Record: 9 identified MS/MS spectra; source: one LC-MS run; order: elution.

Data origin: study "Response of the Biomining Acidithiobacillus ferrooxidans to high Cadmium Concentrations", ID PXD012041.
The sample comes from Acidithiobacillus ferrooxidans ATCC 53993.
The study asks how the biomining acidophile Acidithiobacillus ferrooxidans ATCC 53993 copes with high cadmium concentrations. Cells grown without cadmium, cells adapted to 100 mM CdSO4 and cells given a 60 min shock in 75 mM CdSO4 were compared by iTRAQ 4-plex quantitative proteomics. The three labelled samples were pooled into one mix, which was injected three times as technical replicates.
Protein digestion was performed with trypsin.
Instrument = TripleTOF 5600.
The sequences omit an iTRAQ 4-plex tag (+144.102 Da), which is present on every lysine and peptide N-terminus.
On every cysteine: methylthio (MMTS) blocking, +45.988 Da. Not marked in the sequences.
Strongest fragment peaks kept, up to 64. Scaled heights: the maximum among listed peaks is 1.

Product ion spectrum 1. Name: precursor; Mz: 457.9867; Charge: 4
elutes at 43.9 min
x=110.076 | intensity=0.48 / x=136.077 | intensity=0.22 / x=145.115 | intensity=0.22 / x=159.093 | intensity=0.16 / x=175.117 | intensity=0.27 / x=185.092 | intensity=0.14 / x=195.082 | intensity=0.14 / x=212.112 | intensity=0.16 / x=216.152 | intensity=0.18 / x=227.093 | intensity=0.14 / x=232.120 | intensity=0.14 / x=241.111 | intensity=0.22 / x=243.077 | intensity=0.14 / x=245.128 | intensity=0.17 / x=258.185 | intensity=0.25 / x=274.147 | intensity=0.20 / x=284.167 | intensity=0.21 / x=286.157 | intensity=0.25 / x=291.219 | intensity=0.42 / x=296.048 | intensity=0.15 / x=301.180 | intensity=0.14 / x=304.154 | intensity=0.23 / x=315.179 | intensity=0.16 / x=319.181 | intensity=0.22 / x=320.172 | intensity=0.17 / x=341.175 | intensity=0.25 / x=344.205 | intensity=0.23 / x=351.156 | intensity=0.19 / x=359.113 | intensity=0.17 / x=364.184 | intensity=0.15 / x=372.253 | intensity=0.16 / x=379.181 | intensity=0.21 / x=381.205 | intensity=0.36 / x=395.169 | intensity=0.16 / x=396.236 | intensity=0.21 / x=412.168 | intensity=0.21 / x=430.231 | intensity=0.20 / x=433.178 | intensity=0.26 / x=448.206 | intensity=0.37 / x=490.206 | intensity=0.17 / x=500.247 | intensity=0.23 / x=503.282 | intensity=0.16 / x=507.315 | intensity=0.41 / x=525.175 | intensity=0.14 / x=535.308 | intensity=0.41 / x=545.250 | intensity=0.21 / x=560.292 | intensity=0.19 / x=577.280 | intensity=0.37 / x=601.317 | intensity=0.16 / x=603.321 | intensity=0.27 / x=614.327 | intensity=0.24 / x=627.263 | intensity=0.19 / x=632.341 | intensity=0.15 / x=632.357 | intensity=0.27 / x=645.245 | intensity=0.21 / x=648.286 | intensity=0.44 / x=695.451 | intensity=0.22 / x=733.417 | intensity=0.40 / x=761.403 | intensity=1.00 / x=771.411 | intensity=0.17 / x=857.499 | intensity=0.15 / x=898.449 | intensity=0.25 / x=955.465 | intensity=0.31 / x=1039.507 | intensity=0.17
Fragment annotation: y1 +R (175.117), y4 +EGS (448.206), y6 +AE (648.286), b2 +RA (372.253), b3 +Y (535.308), b4 +P (632.357), b5 +E (761.403), b5^2 (381.205), b6 +H (898.449), b7 +G (955.465), y2-NH3 (245.128), a3 (507.315), Y immonium (136.077)
Assignment: RAYPEHGILAEEGSR
Conf.: high, 99%

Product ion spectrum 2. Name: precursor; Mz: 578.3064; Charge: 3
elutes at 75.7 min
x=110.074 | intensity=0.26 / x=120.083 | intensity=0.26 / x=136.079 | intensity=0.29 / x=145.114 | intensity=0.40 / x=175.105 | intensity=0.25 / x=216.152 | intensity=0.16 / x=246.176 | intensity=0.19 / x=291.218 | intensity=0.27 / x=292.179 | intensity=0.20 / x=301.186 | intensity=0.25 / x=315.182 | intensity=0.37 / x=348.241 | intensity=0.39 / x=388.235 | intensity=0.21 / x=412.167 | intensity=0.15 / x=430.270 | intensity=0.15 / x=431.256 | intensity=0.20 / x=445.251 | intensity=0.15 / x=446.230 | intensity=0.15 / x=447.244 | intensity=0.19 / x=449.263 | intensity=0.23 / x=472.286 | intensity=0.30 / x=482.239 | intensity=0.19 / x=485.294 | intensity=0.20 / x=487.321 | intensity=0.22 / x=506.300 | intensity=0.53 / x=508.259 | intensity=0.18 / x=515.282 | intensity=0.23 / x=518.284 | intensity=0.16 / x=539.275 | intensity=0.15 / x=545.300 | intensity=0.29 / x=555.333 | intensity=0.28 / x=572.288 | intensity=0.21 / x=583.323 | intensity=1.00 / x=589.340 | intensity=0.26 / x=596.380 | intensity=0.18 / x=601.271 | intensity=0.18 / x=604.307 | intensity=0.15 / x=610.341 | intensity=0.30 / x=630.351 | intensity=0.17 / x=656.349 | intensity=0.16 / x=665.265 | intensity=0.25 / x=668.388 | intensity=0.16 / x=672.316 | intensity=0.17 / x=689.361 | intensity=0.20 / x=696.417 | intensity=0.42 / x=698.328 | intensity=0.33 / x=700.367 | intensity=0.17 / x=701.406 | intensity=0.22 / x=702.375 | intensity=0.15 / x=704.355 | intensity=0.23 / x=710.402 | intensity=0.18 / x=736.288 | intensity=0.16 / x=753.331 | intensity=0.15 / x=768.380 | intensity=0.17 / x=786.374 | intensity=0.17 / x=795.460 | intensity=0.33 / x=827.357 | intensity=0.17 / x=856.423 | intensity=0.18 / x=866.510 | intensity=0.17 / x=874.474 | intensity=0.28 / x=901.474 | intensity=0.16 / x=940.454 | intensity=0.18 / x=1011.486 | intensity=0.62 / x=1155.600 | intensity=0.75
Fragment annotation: y1 +K (291.218), y2 +G (348.241), y4 +GT (506.300), y6 +DM(+15.99) (768.380), b5 (583.323), b6 +L (696.417), b8 +VA (866.510), y5-CH4SO (589.340), y8-CH4SO (874.474)
Assignment: VGPGQLVAVDM(+15.99)GTGK
Conf.: fairly high, 90%

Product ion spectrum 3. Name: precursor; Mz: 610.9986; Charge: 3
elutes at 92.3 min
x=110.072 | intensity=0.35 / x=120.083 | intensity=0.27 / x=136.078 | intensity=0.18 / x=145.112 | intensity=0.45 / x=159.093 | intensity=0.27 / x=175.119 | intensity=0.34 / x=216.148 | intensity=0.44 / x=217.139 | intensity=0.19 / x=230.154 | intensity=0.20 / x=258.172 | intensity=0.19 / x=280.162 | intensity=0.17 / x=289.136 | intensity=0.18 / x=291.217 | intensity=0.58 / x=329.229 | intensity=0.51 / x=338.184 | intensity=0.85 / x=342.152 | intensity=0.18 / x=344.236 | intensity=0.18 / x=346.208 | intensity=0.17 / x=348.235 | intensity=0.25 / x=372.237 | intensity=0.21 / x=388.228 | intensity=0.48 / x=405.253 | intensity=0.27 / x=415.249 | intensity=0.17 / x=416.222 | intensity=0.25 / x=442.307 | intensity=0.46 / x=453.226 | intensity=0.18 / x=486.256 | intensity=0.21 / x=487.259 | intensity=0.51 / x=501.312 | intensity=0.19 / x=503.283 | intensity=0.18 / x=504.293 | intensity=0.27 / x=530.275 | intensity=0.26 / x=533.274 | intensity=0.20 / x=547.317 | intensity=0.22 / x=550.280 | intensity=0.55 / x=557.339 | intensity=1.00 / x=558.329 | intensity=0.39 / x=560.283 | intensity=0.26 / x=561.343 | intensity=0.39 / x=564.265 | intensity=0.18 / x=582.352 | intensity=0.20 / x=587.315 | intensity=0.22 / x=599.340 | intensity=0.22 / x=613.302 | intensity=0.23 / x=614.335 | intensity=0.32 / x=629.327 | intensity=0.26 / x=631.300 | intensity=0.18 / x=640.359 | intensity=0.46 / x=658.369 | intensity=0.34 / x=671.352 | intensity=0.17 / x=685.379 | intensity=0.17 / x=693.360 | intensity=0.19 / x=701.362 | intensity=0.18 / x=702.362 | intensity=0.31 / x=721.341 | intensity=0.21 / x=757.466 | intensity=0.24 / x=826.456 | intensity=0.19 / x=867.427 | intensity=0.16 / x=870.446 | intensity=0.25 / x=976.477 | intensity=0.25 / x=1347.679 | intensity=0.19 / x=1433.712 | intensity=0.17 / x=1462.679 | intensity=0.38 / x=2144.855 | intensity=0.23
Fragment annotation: y1 +K (291.217), y2 +G (348.235), y3 +G (405.253), y5 +GV (561.343), y7 +PV (757.466), b3 +VGD (416.222), b4 +N (530.275), b6 +TA (702.362), b5-H2O (613.302), b8-H2O (870.446), a3 (388.228), W immonium (159.093)
Assignment: VGDNTAVSWPVGVGGK
Conf.: high, 99%

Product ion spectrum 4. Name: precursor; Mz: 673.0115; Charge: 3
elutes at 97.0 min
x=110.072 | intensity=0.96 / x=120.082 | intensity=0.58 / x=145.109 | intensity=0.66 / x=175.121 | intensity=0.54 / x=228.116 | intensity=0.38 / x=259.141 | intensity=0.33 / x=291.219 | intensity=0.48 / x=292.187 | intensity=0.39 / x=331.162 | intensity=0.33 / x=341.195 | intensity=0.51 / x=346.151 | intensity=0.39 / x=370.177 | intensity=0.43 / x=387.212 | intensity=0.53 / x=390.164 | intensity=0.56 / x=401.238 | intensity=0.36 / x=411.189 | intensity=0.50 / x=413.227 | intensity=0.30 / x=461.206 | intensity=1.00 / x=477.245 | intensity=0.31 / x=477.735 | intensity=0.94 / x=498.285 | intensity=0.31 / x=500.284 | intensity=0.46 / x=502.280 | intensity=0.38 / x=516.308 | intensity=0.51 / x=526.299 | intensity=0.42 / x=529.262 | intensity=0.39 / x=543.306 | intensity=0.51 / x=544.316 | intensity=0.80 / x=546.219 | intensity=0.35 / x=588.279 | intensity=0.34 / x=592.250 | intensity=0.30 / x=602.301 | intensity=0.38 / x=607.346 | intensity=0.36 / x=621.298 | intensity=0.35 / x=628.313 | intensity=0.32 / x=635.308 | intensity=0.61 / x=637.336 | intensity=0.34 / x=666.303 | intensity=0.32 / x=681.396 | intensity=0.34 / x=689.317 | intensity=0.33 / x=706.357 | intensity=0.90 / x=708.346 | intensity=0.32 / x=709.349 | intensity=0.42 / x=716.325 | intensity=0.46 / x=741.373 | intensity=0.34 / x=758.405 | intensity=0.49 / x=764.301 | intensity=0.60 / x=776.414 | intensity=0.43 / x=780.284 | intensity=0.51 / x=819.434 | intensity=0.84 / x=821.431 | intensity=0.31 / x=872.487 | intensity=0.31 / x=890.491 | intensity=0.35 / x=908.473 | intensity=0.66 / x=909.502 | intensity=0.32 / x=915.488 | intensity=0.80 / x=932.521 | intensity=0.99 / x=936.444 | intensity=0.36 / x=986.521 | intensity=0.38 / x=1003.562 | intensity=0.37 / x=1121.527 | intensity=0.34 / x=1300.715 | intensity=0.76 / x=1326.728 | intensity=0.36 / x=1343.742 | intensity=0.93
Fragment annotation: y1 +R (175.121), y6 (635.308), y7 +A (706.357), y8 +L (819.434), y9 +L (932.521), b4 (544.316), b5^2 +H (341.195), b8^2 +TGD (477.735), y7-NH3 (689.317), y9-NH3 (915.488), b3-H2O (413.227), b4-H2O (526.299), b7-H2O (821.431), b8-H2O (936.444), H immonium (110.072), F immonium (120.082), intact tag (145.109)
Assignment: QGTLHTGDMLLAGAQFGR
Conf.: fairly high, 90%

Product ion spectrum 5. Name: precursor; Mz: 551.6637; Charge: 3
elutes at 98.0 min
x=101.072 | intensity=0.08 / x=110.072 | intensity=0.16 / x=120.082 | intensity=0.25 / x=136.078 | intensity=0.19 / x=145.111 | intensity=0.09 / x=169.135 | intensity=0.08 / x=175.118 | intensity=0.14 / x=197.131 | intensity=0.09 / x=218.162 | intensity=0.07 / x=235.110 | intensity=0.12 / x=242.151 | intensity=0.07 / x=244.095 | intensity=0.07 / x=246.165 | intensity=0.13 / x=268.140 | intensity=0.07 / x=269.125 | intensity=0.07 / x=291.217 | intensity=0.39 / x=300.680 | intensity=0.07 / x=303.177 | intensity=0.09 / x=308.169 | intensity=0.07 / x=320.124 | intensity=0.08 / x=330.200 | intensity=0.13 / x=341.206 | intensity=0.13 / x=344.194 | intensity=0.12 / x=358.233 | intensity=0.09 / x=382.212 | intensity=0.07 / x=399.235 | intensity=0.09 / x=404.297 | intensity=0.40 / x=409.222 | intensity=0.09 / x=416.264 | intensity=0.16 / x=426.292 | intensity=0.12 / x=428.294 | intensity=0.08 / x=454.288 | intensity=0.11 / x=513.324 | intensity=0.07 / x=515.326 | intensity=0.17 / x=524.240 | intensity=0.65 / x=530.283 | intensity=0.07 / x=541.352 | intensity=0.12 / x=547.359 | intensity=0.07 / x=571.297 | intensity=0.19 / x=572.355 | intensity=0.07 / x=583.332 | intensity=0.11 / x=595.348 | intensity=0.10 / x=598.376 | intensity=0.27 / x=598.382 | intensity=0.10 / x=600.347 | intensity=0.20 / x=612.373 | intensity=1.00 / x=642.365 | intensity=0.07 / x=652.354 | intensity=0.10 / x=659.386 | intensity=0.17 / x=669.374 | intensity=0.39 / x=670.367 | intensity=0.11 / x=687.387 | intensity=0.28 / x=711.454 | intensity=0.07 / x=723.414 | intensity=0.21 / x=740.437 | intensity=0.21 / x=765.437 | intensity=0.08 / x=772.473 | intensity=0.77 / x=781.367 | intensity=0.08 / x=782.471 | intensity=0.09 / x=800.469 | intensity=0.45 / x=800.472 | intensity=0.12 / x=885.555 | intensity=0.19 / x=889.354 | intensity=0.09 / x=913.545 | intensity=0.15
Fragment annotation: y1 +R (175.118), y2 +Q (303.177), y3 +I (416.264), y4 +V (515.326), y5 +P (612.373), y6 +Q (740.437), b2 +GR (358.233), b4 +LE (600.347), b4^2 (300.680), b5 +S (687.387), b5^2 (344.194), b6 +L (800.472), b7 +I (913.545), y3-NH3 (399.235), y5-NH3 (595.348), y6-NH3 (723.414), b2-NH3 (341.206), b3-NH3 (454.288), b4-NH3 (583.332), b5-H2O (669.374), b5-NH3 (670.367), b6-H2O (782.471), a6 (772.473), a7 (885.555)
Assignment: GRLESLIQPVIQR
Conf.: high, 99%

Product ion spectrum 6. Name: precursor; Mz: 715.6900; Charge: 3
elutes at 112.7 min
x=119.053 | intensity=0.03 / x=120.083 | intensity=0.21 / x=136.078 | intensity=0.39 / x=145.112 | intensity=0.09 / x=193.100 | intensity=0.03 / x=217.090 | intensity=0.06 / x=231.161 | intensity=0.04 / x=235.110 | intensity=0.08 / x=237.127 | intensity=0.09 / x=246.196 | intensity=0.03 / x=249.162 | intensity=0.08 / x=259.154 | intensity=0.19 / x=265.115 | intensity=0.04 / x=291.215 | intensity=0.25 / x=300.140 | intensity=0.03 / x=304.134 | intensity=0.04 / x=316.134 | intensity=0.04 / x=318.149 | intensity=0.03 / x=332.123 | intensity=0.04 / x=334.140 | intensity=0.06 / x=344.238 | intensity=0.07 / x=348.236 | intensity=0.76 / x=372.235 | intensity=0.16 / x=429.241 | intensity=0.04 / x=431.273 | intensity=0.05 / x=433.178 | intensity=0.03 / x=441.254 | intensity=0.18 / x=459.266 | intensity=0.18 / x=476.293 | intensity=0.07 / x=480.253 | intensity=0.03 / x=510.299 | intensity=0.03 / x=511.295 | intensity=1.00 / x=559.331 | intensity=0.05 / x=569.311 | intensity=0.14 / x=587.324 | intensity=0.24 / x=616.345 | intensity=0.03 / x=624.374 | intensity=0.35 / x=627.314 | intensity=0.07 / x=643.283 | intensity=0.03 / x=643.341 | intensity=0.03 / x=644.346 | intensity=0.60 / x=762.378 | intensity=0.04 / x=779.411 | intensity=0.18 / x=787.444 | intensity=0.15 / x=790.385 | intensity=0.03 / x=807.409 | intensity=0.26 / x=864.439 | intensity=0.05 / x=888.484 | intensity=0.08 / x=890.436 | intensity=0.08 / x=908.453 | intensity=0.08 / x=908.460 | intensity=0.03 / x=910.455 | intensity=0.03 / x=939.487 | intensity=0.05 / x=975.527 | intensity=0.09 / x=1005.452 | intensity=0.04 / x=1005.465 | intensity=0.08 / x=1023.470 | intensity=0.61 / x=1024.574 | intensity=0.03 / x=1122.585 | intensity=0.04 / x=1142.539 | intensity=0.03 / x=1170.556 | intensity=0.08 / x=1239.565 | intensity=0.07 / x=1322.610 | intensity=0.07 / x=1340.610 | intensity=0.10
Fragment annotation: y1 +K (291.215), y2 +G (348.236), y3 +Y (511.295), y4 +I (624.374), y5 +Y (787.444), y6 +T (888.484), y7 +S (975.527), y8 +F (1122.585), b1 +N (259.154), b2 +L (372.235), b3 +S (459.266), b4 +Q (587.324), b5 +G (644.346), b6 +Y (807.409), b7 +T (908.460), b8 +D (1023.470), b9 +F (1170.556), b3-H2O (441.254), b4-H2O (569.311), b5-NH3 (627.314), b6-NH3 (790.385), b7-H2O (890.436), b8-H2O (1005.465), b10-H2O (1239.565), b11-H2O (1340.610), a1 (231.161), a2 (344.238), a3 (431.273), a4 (559.331), a6 (779.411), int(YT) (265.115), F immonium (120.083), Y immonium (136.078)
Assignment: NLSQGYTDFSTYIYGK
Conf.: high, 99%

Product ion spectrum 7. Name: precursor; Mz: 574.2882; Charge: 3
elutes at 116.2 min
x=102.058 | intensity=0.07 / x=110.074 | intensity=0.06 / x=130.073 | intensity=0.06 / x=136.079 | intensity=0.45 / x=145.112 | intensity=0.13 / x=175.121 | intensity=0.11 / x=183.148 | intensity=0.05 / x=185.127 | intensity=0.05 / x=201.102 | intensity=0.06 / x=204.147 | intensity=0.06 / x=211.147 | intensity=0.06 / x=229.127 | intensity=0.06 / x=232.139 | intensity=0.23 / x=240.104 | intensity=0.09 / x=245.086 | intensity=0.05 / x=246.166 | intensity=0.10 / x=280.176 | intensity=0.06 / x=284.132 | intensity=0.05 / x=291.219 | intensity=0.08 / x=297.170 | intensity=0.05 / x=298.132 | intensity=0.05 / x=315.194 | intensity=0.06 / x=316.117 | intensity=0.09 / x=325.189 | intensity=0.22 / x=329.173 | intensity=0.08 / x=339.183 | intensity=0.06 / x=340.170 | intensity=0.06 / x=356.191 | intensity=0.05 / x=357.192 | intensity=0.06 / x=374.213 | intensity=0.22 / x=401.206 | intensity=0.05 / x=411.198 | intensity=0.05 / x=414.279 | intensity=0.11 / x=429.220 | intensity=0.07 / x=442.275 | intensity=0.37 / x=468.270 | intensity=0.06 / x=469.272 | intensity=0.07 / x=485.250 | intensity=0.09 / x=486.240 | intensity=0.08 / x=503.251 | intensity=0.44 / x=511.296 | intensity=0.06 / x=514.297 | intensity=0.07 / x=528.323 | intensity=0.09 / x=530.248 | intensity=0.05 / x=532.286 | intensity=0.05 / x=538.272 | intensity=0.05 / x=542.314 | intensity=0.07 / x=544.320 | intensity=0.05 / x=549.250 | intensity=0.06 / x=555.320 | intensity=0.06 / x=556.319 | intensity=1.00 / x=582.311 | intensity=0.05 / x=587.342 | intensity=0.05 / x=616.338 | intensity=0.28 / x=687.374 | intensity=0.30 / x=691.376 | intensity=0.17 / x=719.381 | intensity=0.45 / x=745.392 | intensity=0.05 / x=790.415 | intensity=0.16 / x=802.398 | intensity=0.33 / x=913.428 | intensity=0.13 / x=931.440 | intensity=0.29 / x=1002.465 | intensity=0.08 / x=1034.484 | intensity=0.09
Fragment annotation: y1 +R (175.121), y3 +QA (374.213), y4 +E (503.251), y5 +L (616.338), y6 +A (687.374), y7 +D (802.398), y8 +E (931.440), y9 +A (1002.465), b1 +S (232.139), b3 +PL (442.275), b4 +N (556.319), b5 +Y (719.381), b6 +A (790.415), b8 +ED (1034.484), y2-NH3 (229.127), y4-H2O (485.250), y8-H2O (913.428), a1 (204.147), a3 (414.279), a4 (528.323), int(AL) (185.127)
Assignment: SPLNYAEDALEQAR
Conf.: high, 99%

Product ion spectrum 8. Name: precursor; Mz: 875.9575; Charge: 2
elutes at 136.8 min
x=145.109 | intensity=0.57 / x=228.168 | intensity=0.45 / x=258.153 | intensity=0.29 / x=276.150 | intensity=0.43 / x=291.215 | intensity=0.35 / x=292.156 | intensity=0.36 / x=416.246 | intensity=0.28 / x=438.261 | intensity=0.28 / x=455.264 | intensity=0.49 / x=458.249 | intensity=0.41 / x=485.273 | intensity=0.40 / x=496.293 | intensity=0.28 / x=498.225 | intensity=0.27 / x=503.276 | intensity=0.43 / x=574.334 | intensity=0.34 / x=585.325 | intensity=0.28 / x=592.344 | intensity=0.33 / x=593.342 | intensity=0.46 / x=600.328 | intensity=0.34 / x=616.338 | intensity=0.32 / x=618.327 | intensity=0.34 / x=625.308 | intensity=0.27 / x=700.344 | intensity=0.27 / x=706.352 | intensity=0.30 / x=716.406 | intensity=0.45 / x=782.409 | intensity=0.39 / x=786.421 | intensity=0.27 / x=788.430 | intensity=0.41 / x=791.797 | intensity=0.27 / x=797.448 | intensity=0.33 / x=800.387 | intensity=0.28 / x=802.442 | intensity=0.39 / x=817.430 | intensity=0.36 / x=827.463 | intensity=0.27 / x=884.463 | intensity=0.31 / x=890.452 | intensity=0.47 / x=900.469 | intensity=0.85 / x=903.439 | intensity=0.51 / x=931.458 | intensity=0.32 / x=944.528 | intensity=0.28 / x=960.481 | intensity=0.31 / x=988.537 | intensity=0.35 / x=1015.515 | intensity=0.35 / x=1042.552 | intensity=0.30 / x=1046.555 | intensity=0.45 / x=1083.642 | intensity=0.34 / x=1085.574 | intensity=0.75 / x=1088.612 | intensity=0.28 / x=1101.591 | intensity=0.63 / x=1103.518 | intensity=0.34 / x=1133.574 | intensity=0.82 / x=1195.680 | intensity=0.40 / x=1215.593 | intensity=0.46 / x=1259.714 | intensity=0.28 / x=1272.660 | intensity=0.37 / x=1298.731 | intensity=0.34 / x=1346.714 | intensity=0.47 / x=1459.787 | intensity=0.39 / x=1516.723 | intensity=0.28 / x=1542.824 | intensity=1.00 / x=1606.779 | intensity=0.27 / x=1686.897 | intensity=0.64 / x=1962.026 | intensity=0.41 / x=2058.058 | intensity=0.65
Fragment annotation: y6 (706.352), y10 (1046.555), y14 (1459.787), b12 (1346.714), y2-H2O (258.153), b4-H2O (600.328), b10-NH3 (1085.574), intact tag (145.109)
Assignment: M(+15.99)INVSGVALGMIETR
Conf.: fairly high, 85%

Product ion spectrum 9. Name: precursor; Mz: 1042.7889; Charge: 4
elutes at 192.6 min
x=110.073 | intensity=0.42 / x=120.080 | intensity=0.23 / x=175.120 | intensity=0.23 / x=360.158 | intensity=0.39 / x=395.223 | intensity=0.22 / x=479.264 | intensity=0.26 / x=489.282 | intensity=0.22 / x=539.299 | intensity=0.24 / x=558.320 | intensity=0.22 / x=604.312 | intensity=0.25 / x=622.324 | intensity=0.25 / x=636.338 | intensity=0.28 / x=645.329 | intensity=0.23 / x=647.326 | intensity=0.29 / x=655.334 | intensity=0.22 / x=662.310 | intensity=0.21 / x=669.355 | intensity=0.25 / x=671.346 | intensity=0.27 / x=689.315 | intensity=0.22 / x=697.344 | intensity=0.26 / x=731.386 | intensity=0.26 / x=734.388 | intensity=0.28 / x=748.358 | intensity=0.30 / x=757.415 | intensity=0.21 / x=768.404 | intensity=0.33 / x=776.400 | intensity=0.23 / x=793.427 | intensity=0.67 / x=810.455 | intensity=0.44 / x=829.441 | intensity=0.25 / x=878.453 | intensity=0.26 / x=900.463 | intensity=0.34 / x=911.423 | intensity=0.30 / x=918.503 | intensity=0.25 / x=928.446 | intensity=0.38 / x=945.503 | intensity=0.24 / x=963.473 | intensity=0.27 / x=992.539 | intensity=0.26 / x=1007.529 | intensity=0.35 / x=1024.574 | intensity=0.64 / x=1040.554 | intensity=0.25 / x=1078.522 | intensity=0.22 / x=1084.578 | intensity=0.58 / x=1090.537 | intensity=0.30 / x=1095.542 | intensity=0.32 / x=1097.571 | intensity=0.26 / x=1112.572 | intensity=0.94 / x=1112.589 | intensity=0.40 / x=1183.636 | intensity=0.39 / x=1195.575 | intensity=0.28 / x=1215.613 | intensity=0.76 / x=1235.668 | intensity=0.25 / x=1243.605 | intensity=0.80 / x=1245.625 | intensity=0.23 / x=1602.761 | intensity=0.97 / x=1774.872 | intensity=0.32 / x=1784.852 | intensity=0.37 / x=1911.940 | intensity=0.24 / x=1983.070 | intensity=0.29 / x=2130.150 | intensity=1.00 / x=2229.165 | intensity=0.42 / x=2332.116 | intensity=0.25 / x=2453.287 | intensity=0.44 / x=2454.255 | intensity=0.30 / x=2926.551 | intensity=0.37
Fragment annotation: y1 +R (175.120), y7 (810.455), y9 +TI (1024.574), y17^2 (918.503), y18 +F (1983.070), y19 +F (2130.150), y21^2 +HV (1183.636), y22 +S (2453.287), b6 (928.446), b8 +LA (1112.589), b9 +M (1243.605), b9^2 (622.324), b12 +PFD (1602.761), b15^3 +LSH (647.326), y7-NH3 (793.427), y11-NH3 (1235.668), b5-NH3 (748.358), b6-NH3 (911.423), b8-NH3 (1095.542), b10-NH3^2 (662.310), b14-H2O (1784.852), a6 (900.463), a8 (1084.578), a9 (1215.613), int(PGPLRD) (636.338), H immonium (110.073), F immonium (120.080)
Assignment: TFRDTYLAMPFDLSHVFFIATANILDTIPGPLRDR
Conf.: fairly high, 90%